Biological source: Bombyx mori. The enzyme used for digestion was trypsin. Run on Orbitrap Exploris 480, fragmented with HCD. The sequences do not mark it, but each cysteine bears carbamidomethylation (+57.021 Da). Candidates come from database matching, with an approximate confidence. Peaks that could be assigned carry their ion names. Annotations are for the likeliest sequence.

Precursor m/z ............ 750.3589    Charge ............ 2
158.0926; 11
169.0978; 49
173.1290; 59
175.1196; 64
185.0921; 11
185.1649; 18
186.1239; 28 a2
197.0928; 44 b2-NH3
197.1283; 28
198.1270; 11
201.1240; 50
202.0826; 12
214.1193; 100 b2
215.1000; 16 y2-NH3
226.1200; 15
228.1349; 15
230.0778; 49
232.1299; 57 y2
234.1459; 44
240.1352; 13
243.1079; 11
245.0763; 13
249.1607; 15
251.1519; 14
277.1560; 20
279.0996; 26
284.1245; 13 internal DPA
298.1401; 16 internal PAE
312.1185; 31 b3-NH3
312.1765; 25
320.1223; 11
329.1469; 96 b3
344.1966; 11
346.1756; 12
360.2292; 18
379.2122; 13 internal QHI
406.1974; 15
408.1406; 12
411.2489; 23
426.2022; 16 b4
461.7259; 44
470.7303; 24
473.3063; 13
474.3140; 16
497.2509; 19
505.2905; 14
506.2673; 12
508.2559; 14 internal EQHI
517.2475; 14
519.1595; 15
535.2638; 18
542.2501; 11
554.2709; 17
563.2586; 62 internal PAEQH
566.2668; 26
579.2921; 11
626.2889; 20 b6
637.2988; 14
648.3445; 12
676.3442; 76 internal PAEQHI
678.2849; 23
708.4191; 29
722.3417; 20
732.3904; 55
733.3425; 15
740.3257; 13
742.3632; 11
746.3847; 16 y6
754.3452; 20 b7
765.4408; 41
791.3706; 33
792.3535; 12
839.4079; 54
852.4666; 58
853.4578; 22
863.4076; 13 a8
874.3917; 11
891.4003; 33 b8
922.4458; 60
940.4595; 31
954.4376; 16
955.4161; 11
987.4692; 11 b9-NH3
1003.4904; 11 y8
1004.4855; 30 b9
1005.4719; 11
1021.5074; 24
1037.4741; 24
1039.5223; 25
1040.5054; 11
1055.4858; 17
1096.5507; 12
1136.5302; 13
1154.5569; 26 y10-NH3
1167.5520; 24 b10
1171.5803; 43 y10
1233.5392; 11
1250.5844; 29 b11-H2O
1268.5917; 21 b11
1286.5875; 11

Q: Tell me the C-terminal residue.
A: N (asparagine).

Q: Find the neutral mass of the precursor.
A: 1498.703 Da, obtained as 2 × (m/z − 1.00728).

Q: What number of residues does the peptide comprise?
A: 13 residues in total.

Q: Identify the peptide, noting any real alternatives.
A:
  VNDPAEQHIYTVN (confidence 0.99)